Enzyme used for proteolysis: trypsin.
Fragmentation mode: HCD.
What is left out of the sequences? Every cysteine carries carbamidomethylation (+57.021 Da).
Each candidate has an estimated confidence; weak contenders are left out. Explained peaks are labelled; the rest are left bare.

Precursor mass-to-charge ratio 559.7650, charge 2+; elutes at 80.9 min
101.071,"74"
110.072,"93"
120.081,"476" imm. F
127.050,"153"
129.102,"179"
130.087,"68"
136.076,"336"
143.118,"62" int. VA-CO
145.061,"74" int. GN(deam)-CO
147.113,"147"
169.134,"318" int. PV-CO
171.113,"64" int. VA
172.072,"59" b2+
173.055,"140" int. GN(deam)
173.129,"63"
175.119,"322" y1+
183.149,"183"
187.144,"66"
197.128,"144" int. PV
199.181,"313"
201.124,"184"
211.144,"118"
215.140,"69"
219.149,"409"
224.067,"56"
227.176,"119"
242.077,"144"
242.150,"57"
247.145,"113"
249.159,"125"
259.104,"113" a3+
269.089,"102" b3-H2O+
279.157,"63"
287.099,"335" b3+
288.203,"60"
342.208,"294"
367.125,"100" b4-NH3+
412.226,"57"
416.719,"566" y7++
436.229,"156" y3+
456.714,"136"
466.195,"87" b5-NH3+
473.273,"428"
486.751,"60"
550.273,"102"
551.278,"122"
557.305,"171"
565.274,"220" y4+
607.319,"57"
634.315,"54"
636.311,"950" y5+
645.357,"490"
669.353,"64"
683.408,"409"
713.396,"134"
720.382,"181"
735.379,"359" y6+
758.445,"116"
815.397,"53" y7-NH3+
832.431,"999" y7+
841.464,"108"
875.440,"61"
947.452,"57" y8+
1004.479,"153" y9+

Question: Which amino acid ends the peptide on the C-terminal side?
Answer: Arginine (R).

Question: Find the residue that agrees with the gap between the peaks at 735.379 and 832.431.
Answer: The distance between the peaks is 97.052, which fits the residue mass of proline (P), 97.053.

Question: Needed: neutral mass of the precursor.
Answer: With 1.00728 as the proton mass, (m/z − 1.00728) × 2 = 1117.515 Da.

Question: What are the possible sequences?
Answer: NGN(deam)PVAENFR
Conf.: 0.90
Other contenders: N(deam)GNPVAENFR (0.10)
Localization is not certain.